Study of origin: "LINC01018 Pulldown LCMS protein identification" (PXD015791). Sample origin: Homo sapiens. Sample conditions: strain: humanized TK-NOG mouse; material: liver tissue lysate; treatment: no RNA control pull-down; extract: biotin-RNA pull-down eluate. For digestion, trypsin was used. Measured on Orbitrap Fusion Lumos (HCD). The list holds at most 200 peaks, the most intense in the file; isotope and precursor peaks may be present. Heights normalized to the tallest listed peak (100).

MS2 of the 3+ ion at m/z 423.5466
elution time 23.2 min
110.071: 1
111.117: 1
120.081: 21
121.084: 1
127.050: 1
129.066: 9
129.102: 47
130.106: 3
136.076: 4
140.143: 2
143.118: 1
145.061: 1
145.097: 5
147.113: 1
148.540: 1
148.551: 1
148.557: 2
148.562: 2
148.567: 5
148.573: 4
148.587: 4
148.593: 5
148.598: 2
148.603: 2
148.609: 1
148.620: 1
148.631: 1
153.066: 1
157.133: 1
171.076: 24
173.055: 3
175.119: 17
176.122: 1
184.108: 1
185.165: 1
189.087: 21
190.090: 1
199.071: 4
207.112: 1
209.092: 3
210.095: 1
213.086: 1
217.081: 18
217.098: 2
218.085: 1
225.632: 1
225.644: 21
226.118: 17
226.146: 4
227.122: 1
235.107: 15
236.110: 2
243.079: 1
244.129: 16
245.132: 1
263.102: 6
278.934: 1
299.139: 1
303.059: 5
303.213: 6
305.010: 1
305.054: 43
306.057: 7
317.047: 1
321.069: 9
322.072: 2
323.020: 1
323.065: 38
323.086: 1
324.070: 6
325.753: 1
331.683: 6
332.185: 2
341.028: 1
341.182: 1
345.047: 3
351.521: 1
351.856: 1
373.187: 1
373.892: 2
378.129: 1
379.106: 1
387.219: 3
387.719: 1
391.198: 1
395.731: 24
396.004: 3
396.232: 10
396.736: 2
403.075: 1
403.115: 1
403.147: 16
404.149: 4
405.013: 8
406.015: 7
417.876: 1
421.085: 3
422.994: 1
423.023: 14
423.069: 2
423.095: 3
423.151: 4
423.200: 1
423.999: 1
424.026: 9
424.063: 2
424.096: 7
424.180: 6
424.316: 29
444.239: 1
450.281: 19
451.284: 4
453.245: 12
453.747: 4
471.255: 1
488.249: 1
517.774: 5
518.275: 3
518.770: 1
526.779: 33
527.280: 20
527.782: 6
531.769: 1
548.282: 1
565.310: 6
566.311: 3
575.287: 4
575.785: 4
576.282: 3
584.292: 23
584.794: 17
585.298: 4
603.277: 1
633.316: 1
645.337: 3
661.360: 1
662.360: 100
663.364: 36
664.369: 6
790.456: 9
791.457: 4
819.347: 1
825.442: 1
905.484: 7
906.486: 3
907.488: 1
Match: TDFDKPDFKR
Confidence in the match: 99%
Modified residues: none
Calculated monoisotopic mass: 1267.6197 Da
Error: -1.4 ppm
Matched intensity: 57%
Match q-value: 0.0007
Protein's organism: Homo sapiens
Neutral mass: 1267.618 Da
Annotated peaks: imm(F) 120.081, imm(F)+i 121.084, y(1) 175.119, y(1)+i 176.122, a(2) 189.087, a(2)+i 190.090, b(2)-18 199.071, internal-PD 213.086, b(2) 217.081, b(2)+i 218.085, y(3)^2 225.644, y(3)^2+i 226.146, internal-DF-28 235.107, internal-DF-28+i 236.110, internal-DK 244.129, internal-DK+i 245.132, internal-DF 263.102, y(2) 303.213, y(5)^2 331.683, y(5)^2+i 332.185, internal-DKP 341.182, y(8)^3 351.521, y(8)^3+i 351.856, internal-DFD 378.129, y(6)-17^2 387.219, y(6)-17^2+i 387.719, internal-FDK 391.198, y(6)^2 395.731, y(6)^2+i 396.232, y(6)^2+2i 396.736, y(7)-18^2 444.239, y(3) 450.281, y(3)+i 451.284, y(7)^2 453.245, y(7)^2+i 453.747, internal-FDKP 488.249, y(8)-18^2 517.774, y(8)-18^2+i 518.275, y(8)^2 526.779, y(8)^2+i 527.280, y(8)^2+2i 527.782, y(4)-17 548.282, y(4) 565.310, y(4)+i 566.311, y(9)-18^2 575.287, y(9)-18^2+i 575.785, y(9)-18^2+2i 576.282, y(9)^2 584.292, y(9)^2+i 584.794, y(9)^2+2i 585.298, y(5)-17 645.337, y(5) 662.360, y(5)+i 663.364, y(5)+2i 664.369, y(6) 790.456, y(6)+i 791.457, b(7) 819.347, y(7) 905.484, y(7)+i 906.486, y(7)+2i 907.488